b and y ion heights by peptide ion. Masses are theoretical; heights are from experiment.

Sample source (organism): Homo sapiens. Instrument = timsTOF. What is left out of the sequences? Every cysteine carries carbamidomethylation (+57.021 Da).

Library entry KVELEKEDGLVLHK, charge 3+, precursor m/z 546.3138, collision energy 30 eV
- [228.171,40] = b2
- [284.172,46] = y2
- [357.213,31] = b3
- [391.232,42] = y7++
- [397.256,39] = y3
- [428.742,45] = b7++
- [455.753,52] = y8++
- [470.297,42] = b4
- [486.256,63] = b8++
- [496.324,36] = y4
- [519.801,54] = y9++
- [599.340,34] = b5
- [609.408,28] = y5
- [620.843,51] = b11++
- [640.864,49] = y11++
- [666.430,100] = y6
- [677.385,38] = b12++
- [705.385,96] = y12++
- [727.435,22] = b6
- [745.914,59] = b13++
- [754.920,39] = y13++
- [781.457,27] = y7
- [856.477,25] = b7
- [910.499,29] = y8
- [971.504,17] = b8
- [1028.526,23] = b9
- [1038.594,20] = y9
- [1280.721,22] = y11

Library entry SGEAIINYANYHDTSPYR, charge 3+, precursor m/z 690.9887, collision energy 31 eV
- [274.103,21] = b3
- [345.140,50] = b4
- [435.235,12] = y3
- [438.204,23] = y7++
- [458.225,18] = b5
- [519.736,24] = y8++
- [522.267,17] = y4
- [571.309,36] = b6
- [576.757,34] = y9++
- [612.276,18] = y10++
- [623.315,11] = y5
- [685.352,11] = b7
- [693.807,27] = y11++
- [738.342,41] = y6
- [750.829,42] = y12++
- [807.371,100] = y13++
- [863.913,39] = y14++
- [875.401,26] = y7
- [899.431,39] = y15++
- [919.452,12] = b9
- [963.953,15] = y16++
- [1033.495,15] = b10
- [1038.464,10] = y8
- [1152.507,11] = y9
- [1223.544,11] = y10
- [1386.607,15] = y11
- [1500.650,13] = y12

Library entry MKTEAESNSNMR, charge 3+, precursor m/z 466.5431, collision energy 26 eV
- [260.143,54] = b2
- [306.159,23] = y2
- [345.660,47] = b6++
- [361.190,13] = b3
- [389.176,62] = b7++
- [420.202,37] = y3
- [446.197,44] = b8++
- [490.233,19] = b4
- [507.234,100] = y4
- [561.270,21] = b5
- [569.743,59] = y10++
- [621.277,37] = y5
- [633.791,53] = y11++
- [690.313,25] = b6
- [708.309,75] = y6
- [777.345,15] = b7
- [837.352,36] = y7
- [891.388,14] = b8
- [978.420,18] = b9
- [1092.463,25] = b10

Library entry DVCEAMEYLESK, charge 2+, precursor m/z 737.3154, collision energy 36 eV
- [215.103,44] = b2
- [234.145,51] = y2
- [363.187,64] = y3
- [375.133,65] = b3
- [476.271,53] = y4
- [504.176,31] = b4
- [575.213,45] = b5
- [639.335,54] = y5
- [706.253,29] = b6
- [768.377,40] = y6
- [835.296,30] = b7
- [899.418,100] = y7
- [970.455,88] = y8
- [998.359,26] = b8
- [1099.498,30] = y9
- [1111.443,15] = b9
- [1240.486,19] = b10
- [1259.528,61] = y10

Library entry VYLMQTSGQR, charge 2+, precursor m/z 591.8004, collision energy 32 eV
- [263.139,65] = b2
- [303.178,16] = y2
- [360.199,25] = y3
- [376.223,29] = b3
- [447.231,68] = y4
- [507.264,16] = b4
- [548.279,81] = y5
- [635.322,17] = b5
- [676.337,49] = y6
- [736.370,25] = b6
- [807.378,100] = y7
- [920.462,54] = y8
- [1083.525,20] = y9

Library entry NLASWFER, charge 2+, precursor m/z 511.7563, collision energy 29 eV
- [228.134,51] = b2
- [299.171,38] = b3
- [304.162,26] = y2
- [386.203,31] = b4
- [451.230,71] = y3
- [637.309,42] = y4
- [724.341,48] = y5
- [795.378,100] = y6
- [908.462,19] = y7

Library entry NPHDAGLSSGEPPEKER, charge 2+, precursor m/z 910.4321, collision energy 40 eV
- [349.162,81] = b3
- [464.189,90] = b4
- [658.352,25] = y5
- [705.331,23] = b7
- [755.405,51] = y6
- [884.447,100] = y7
- [941.469,61] = y8
- [1065.460,85] = b11
- [1115.533,32] = y10
- [1162.512,44] = b12
- [1356.675,33] = y13

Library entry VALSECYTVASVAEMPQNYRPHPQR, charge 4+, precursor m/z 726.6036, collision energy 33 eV
- [284.197,10] = b3
- [371.229,7] = b4
- [395.725,14] = y6++
- [500.271,12] = b5
- [534.278,21] = y8++
- [634.342,8] = y5
- [646.834,37] = y10++
- [712.354,25] = y11++
- [776.875,21] = y12++
- [790.443,15] = y6
- [812.394,100] = y13++
- [823.365,9] = b7
- [861.928,47] = y14++
- [905.444,26] = y15++
- [924.413,31] = b8
- [940.963,23] = y16++
- [990.497,23] = y17++
- [1023.482,23] = b9
- [1041.021,9] = y18++
- [1067.549,13] = y8
- [1094.519,14] = b10
- [1122.553,9] = y19++
- [1181.551,6] = b11
- [1310.605,16] = y22++

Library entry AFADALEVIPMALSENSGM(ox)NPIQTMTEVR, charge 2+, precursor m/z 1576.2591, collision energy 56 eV
- [274.187,85] = y2
- [403.230,72] = y3
- [589.298,73] = b6
- [635.318,70] = y5
- [718.341,88] = b7
- [736.366,58] = y6
- [817.409,57] = b8
- [864.424,52] = y7
- [930.493,54] = b9
- [1074.561,85] = y9
- [1158.586,95] = b11
- [1188.604,66] = y10
- [1342.708,100] = b13
- [1392.661,83] = y12

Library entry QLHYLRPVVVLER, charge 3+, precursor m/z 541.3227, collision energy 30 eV
- [242.150,30] = b2
- [379.209,23] = b3
- [417.246,25] = y3
- [484.306,19] = y8++
- [516.314,23] = y4
- [540.848,31] = y9++
- [615.382,26] = y5
- [622.380,100] = y10++
- [655.356,23] = b5
- [690.909,12] = y11++
- [714.451,11] = y6
- [724.425,29] = b12++
- [747.451,42] = y12++
- [811.457,19] = b6
- [811.504,20] = y7